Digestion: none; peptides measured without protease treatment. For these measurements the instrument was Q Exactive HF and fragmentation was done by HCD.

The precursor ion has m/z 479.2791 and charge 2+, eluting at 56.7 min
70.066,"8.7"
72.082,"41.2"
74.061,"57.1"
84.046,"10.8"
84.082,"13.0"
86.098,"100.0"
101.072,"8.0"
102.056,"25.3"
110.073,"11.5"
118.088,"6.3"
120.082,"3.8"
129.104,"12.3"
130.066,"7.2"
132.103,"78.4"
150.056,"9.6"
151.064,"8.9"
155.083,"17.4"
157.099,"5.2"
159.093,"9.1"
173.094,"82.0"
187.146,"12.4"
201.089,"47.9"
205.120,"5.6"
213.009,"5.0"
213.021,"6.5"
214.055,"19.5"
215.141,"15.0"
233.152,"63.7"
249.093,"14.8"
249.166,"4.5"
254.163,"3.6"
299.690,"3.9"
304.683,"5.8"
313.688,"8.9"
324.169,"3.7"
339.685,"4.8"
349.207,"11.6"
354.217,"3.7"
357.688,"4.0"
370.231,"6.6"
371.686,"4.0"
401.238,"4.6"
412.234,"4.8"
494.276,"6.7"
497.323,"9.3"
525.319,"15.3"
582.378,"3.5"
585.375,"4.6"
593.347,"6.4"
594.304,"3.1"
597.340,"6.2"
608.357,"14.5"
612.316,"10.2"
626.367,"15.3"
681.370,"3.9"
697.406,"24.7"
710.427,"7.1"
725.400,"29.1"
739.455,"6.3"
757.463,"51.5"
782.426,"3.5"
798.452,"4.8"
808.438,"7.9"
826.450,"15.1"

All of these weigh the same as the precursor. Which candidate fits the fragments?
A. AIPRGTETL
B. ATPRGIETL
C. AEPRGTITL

AEPRGTITL (C).

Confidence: 0.98
Fragment matches: imm(P) (70.066), imm(T) (74.061), imm(E-H2O) (84.046), imm(L/I) (86.098), imm(E) (102.056), y(1) (132.103), a(2) (173.094), b(2) (201.089), y(2)-H2O (215.141), y(2) (233.152), PR internal (254.163), y(7)-H2O++ (370.231), PRGT internal (412.234), PRGTI internal (525.319), b(6)-H2O (594.304), b(6) (612.316), PRGTIT internal (626.367), a(7) (697.406), b(7) (725.400), y(7)-H2O (739.455), y(7) (757.463), a(8) (798.452), b(8)-H2O (808.438), b(8) (826.450)